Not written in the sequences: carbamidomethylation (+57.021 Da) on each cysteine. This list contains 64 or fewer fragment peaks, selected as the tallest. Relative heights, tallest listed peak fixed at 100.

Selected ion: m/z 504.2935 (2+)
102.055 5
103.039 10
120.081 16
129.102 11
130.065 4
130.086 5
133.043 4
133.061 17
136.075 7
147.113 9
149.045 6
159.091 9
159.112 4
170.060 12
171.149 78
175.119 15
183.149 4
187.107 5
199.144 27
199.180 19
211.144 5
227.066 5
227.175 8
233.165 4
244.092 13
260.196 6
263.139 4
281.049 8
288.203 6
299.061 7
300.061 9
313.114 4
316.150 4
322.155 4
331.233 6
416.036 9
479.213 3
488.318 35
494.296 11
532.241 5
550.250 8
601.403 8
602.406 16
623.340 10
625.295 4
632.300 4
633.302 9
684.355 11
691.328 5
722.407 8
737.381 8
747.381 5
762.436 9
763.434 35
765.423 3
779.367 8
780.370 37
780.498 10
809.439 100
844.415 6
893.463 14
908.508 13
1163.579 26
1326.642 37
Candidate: VVSVEYALK
Match confidence: firm
Not ruled out: none
Elemental formula: C47H78N10O14; Calculated monoisotopic mass: 1006.5699 Da; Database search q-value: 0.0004; Neutral mass: 1006.572 Da; Order not shown by the fragments: none
Annotated peaks: 102.055 [E immonium] | 129.102 [y1-H2O] | 130.086 [y1-NH3] | 136.075 [Y immonium] | 147.113 [y1] | 171.149 [a2] | 199.144 [b2] | 260.196 [y2] | 316.150 [internal SVE] | 331.233 [y3] | 479.213 [internal SVEY] | 494.296 [y4] | 623.340 [y5] | 722.407 [y6] | 809.439 [y7] | 908.508 [y8]

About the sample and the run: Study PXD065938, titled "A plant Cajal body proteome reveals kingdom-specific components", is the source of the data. Sample from Nicotiana benthamiana. Experimental condition: material: leaf nuclear fractions and isolated Cajal bodies; extract: fluorescence-activated sorted nuclei and particles, crosslink reversed; method: label-free, Orbitrap Exploris 480, top20 HCD; pooled peak list. The enzyme used for digestion was trypsin. These are deconvoluted peaks, so an ion of higher charge, the precursor included, can appear at its 1+ m/z.